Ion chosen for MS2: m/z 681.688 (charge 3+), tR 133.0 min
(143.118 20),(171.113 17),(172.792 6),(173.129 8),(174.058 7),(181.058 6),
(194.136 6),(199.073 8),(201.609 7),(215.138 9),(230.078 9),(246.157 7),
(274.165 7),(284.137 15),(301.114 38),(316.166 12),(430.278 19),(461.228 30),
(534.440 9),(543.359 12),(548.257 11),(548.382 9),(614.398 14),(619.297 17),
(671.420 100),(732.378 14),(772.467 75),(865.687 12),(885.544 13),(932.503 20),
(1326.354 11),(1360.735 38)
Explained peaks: 246.157 y2 | 430.278 y4 | 543.359 y5 | 614.398 y6 | 671.420 y7 | 772.467 y8 | 885.544 y9 | 215.138 int. IT | 284.137 int. PW
Assignment: EDPWNSITSGALTGAILAAR - fairly confident
PTMs: none; Monoisotopic mass: 2042.0433 Da; Cleavages seen: 7 of 19; Source protein: Mitochondrial import inner membrane translocase subunit Tim17-A (Timm17a, Q9Z0V8); Organism: Mus musculus; Neutral mass: 2042.042 Da; Residues whose order the peaks leave open: E1-A11, L17-A18, A19-R20

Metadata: Organism(s): Mus musculus. Sample conditions: strain: LLCsr; tumor type: lung cancer; extract: membrane-enriched fraction. For digestion, trypsin was used. MS2 spectra: HCD, acquired on Q Exactive.